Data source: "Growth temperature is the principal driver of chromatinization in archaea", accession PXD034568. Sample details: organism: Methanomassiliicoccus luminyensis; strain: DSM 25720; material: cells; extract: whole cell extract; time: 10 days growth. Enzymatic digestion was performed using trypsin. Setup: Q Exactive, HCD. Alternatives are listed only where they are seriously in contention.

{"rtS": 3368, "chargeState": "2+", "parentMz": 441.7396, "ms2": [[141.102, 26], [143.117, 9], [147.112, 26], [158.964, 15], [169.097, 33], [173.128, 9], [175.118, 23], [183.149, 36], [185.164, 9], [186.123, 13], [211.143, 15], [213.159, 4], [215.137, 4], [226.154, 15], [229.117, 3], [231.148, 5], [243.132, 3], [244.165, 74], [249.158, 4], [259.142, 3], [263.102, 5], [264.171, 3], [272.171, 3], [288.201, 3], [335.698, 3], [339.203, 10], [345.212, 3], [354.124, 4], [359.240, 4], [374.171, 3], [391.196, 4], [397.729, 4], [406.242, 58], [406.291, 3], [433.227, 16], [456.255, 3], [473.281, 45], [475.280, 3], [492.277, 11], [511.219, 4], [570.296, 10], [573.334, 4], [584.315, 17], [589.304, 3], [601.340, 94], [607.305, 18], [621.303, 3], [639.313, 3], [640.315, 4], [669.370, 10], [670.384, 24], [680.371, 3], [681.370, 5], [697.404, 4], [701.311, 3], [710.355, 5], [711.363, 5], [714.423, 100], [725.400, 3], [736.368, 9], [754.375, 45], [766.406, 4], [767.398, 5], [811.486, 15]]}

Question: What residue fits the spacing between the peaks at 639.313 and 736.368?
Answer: The residue mass of proline (P) is 97.053, which matches the gap of 97.055.

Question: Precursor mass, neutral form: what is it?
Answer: 881.465 Da, i.e. (m/z − 1.00728) × 2.

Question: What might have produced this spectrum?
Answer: KFDFTPK (0.99)

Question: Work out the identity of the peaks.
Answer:
147.112,y1
244.165,y2
345.212,y3
492.277,y4
607.305,y5
754.375,y6
391.196,b3
639.313,b5
736.368,b6
226.154,y2-18
259.142,b2-17
374.171,b3-17
621.303,b5-18
433.227,precursor-17^2+
511.219,internal FDFT

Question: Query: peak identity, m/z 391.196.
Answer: That peak, m/z 391.196, is b3: the first 3 residues (KFD), charge 1+.

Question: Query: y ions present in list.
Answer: y1, y2, y3, y4, y5 and y6.